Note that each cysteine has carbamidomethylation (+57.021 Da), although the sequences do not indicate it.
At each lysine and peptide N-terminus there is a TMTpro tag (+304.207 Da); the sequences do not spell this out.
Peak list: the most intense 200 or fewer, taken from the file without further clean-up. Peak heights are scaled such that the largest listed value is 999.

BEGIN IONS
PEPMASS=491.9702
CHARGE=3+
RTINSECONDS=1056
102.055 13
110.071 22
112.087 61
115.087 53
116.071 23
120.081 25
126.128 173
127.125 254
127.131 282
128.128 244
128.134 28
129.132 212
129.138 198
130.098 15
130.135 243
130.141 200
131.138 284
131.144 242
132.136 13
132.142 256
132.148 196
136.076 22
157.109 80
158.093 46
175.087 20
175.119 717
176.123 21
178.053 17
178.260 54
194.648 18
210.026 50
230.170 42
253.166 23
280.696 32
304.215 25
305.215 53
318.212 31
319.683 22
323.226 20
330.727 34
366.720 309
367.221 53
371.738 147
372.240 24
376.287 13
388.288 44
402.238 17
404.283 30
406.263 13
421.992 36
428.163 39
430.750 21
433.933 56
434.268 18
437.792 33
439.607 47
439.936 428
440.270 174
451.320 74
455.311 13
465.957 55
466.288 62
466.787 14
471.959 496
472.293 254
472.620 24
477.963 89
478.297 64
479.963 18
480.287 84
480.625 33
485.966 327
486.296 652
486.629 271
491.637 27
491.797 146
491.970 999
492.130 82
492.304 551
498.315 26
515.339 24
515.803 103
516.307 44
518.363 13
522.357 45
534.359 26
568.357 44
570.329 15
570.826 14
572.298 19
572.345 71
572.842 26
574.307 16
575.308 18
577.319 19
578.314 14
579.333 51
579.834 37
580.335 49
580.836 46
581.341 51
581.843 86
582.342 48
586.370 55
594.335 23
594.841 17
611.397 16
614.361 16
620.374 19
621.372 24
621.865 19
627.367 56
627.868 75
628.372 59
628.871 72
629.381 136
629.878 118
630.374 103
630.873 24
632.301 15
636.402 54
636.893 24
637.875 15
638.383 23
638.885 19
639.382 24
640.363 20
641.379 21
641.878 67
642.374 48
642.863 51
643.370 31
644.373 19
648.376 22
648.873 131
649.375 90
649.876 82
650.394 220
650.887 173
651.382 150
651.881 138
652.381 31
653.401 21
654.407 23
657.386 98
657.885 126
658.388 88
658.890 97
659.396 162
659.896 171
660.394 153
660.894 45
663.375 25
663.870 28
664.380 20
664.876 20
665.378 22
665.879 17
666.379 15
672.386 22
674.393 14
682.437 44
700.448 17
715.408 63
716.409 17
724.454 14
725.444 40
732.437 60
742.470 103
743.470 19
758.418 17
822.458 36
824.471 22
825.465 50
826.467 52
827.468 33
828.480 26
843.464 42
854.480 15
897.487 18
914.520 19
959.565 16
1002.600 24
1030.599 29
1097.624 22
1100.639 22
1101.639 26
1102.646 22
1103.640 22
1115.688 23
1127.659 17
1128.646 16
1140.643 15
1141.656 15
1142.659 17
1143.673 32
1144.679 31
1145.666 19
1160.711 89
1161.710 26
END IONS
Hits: {"VRGDAGVALRR": "99%"}
Modified residues: only the fixed ones | Elemental formula: C56[13C]7H113N21[15N]2O17 | Mass error: +1.9 ppm | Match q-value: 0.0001 | Species: Mus musculus | Order taken from the database: G3-D4
Interpreted peaks: 175.119 is y1; 515.339 is y4; 742.470 is y7; 371.738 is y7(2+); 914.520 is y9; 404.283 is b1; 280.696 is b2(2+); 732.437 is b4; 366.720 is b4(2+); 402.238 is b5(2+); 430.750 is b6(2+); 959.565 is b7; 480.287 is b7(2+); 1030.599 is b8; 515.803 is b8(2+); 1143.673 is b9; 572.345 is b9(2+); 650.394 is b10(2+); 157.109 is y1-18; 158.093 is y1-17; 498.315 is y4-17; 654.407 is y6-17; 725.444 is y7-17; 897.487 is y9-17; 715.408 is b4-17; 843.464 is b6-17; 641.878 is b10-17(2+); 376.287 is a1; 1002.600 is a8; 1115.688 is a9; 485.966 is precursor-18(3+); 486.296 is precursor-17(3+); 491.970 is precursor(3+); 112.087 is R-17 immonium; 305.215 is cleaved tag; 126.128 is reporter ion; 127.125 is reporter ion; 127.131 is reporter ion; 128.128 is reporter ion; 128.134 is reporter ion; 129.132 is reporter ion; 129.138 is reporter ion; 130.135 is reporter ion; 130.141 is reporter ion; 131.138 is reporter ion; 131.144 is reporter ion; 132.136 is reporter ion; 132.142 is reporter ion; 132.148 is reporter ion; 176.123 is y1 13C; 367.221 is b4(2+) 13C; 372.240 is y7(2+) 13C; 486.629 is precursor-17(3+) 13C; 492.304 is precursor(3+) 13C; 516.307 is b8(2+) 13C; 572.842 is b9(2+) 13C; 642.374 is b10-17(2+) 13C; 716.409 is b4-17 13C; 743.470 is y7 13C; 1144.679 is b9 13C

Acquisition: Organism(s): Mus musculus. The sample: material: heart. Proteolysis was carried out with trypsin. Instrument used: Orbitrap Fusion Lumos. Fragmentation used: HCD.